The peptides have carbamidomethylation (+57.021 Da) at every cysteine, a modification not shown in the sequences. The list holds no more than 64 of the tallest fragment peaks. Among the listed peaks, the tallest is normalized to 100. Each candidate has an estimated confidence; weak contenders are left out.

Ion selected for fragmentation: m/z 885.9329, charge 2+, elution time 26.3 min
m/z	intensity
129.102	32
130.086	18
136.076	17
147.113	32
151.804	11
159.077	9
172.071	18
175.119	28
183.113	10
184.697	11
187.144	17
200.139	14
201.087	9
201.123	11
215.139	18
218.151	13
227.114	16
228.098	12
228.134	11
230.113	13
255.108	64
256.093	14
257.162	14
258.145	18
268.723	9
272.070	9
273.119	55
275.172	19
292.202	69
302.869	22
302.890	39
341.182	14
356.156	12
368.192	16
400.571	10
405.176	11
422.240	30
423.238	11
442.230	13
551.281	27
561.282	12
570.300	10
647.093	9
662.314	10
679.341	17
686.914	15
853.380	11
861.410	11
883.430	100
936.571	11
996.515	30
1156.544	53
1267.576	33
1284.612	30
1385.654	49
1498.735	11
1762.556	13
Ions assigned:
- y1, 147.113
- y2, 275.172
- y3, 422.240
- y4, 551.281
- y5, 679.341
- y7, 883.430
- y8, 996.515
- y9, 1156.544
- y10, 1284.612
- y11, 1385.654
- y12, 1498.735
- b2, 172.071
- b3, 273.119
- y1-H2O, 129.102
- y1-NH3, 130.086
- y2-H2O, 257.162
- y2-NH3, 258.145
- y5-NH3, 662.314
- y10-NH3, 1267.576
- b3-H2O, 255.108
- b3-NH3, 256.093
- b4-H2O, 368.192
- internal TL-CO, 187.144
- internal TL, 215.139
- internal TQ, 230.113
- internal FQE, 405.176
First choice: GNTLTQCLGFQEFQK
Match confidence: good, 90%
Alternative assignments: -
Modifications: only the fixed ones; Molecular formula: C77H119N21O25S; Calculated mass: 1769.8407 Da; Precursor error: +6.0 ppm; Intensity explained: 61%; Cleavages seen: 12 of 14; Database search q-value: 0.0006; Protein: Spectrin beta chain, erythrocytic (Sptb, P15508); Position in protein: 1153-1167; Species: Mus musculus

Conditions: Sampled organism(s): Mus musculus. The sample: treatment: IgG control pull-down. The protease used was trypsin. Instrument and fragmentation method: Q Exactive, HCD.